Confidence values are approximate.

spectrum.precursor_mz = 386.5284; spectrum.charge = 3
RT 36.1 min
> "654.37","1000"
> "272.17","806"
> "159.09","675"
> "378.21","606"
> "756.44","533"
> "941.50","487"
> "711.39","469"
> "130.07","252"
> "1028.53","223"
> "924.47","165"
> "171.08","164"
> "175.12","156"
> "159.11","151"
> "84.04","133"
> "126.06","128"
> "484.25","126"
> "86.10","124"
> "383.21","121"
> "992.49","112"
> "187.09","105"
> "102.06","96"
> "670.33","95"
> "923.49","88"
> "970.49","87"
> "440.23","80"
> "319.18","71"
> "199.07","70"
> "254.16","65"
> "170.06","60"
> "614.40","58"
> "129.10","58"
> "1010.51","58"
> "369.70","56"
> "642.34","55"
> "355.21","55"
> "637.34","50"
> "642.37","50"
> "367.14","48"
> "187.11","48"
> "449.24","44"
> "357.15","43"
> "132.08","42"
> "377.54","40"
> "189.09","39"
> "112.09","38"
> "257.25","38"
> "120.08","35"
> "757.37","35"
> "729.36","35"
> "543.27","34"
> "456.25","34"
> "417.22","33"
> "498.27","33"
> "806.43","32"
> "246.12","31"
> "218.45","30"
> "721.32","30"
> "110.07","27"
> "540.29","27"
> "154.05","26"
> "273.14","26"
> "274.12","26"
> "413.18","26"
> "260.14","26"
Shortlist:
1. ESWTPREPR - high, 99%
Chemical formula: C50H76N16O16
Precursor error: +0.7 ppm
Share of listed intensity explained: 62%
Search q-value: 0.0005
Protein match: Class E basic helix-loop-helix protein 41 (BHLHE41, Q9C0J9)
Organism: Homo sapiens
Observed mass: 1156.563 Da
Stretches of unproven order: P5-R6
Fragment ions:
ion	m/z
immonium E-18	84.04
a1	102.06
immonium R-17	112.09
immonium W	159.09
y1	175.12
a2	189.09
b2-18	199.07
SW-28 internal	246.12
y2-18	254.16
y2	272.17
SW internal	274.12
y5-17^2	319.18
TPR internal	355.21
y6-17^2	369.70
y6^2	378.21
y3-18	383.21
TPRE internal	484.25
y4-17	540.29
y5-17	637.34
y5	654.37
b6	757.37
y7-18	923.49
y7-17	924.47
y7	941.50
y8-18	1010.51
y8	1028.53

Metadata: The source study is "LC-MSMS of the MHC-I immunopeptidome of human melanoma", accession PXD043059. This one is from Homo sapiens. The study maps the MHC class I immunopeptidome of human melanoma to identify tumor antigens for immunotherapy. HLA class I-bound peptides were immunopurified and sequenced by LC-MS/MS, and the peptides were identified against sample-specific databases built from RNA-sequencing. The deposited runs come from several melanoma samples (cell lines or tumor tissues), each injected once or twice, with no treatment groups. The sample: extract: MHC class I immunoprecipitated peptides. No enzymatic digestion preceded the measurement of these peptides. The peptides were measured on orbitrap.